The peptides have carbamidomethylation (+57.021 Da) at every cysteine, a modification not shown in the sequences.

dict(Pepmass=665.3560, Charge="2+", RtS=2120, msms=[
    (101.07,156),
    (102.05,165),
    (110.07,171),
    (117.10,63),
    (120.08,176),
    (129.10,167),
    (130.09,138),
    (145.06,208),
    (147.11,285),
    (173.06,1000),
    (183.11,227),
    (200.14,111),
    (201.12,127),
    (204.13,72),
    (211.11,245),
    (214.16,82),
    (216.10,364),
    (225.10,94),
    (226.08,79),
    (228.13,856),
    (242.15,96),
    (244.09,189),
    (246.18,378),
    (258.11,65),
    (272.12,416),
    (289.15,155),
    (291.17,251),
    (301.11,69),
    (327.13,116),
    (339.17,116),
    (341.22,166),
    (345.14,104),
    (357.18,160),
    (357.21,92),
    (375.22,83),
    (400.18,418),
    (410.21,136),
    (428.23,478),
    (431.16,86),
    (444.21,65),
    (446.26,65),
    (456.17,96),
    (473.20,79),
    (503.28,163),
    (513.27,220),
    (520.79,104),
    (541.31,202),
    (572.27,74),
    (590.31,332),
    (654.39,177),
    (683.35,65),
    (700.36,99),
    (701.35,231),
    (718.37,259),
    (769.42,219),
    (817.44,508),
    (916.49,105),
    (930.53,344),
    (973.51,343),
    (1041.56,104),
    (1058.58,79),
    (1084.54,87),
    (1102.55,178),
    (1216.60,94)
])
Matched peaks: y1 +K 147.11 | y2 +V 246.18 | y3 +E 375.22 | y4 +A 446.26 | y5 +G 503.28 | y6 +S 590.31 | y7 +Q 718.37 | y8 +V 817.44 | y9 +L 930.53 | y10 +Q 1058.58 | b1 +(+43.01)-Q(+0.98) 173.06 | b2 +V 272.12 | b3 +Q 400.18 | b4 +L 513.27 | y1-H2O 129.10 | y1-NH3 130.09 | y3-H2O 357.21 | y7-H2O 700.36 | y7-NH3 701.35 | y10-NH3 1041.56 | y10-H2O++ 520.79 | a1 145.06 | int(VQ-CO) 200.14 | int(QL-CO) 214.16 | int(QS) 216.10 | int(VQ) 228.13 | int(QL) 242.15 | int(GAE) 258.11 | int(VQL) 341.22 | int(SGAE) 345.14 | int(GAEV) 357.18 | imm. Q 101.07 | imm. E 102.05
Best match: (+43.01)-Q(+0.98)VQLVQSGAEVK
How sure: 0.99
PTMs: carbamylation on the N-terminus and deamidation on Q1 | Matched intensity: 63% | Cleavages seen: 11 of 11

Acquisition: Sampled organism(s): Homo sapiens. Sample conditions: clinical group: histologically normal; time: adult; material: esophagus; extract: basic reversed-phase peptide fractionation; method: basic reversed-phase fractionation, LTQ Orbitrap Velos; fraction: 21. Fragmentation: HCD.